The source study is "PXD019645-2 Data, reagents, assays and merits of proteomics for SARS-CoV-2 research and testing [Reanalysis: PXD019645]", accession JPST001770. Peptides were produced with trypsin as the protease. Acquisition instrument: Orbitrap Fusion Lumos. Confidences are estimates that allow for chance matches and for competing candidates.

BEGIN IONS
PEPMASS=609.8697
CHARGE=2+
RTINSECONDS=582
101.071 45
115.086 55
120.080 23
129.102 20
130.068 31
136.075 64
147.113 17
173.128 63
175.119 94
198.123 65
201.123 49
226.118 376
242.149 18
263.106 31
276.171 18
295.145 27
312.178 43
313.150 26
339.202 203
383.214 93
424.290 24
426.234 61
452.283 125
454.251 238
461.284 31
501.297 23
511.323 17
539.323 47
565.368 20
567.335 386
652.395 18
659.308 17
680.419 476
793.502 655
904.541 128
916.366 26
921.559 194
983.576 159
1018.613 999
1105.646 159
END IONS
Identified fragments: 175.12: y1 | 312.18: y2 | 383.21: y3 | 454.25: y4 | 567.34: y5 | 680.42: y6 | 793.50: y7 | 921.56: y8 | 461.28: y8(2+) | 1018.61: y9 | 1105.65: y10 | 201.12: b2 | 426.23: b4 | 539.32: b5 | 652.40: b6 | 904.54: y8-NH3 | 501.30: y9-NH3(2+) | 173.13: a2 | 511.32: a5 | 198.12: internal PQ-CO | 226.12: internal PQ | 242.15: internal QL | 313.15: internal SPQ | 339.20: internal PQL | 452.28: internal PQLL | 565.37: internal PQLLL | 101.07: imm(Q)
Leading candidate: ISPQLLLAAHR (99%)
Mods: none; Theoretical neutral mass: 1217.7244 Da; Mass error: +0.3 ppm; Backbone bonds with an ion: 10 of 10; Neutral mass: 1217.725 Da; Order taken from the database: none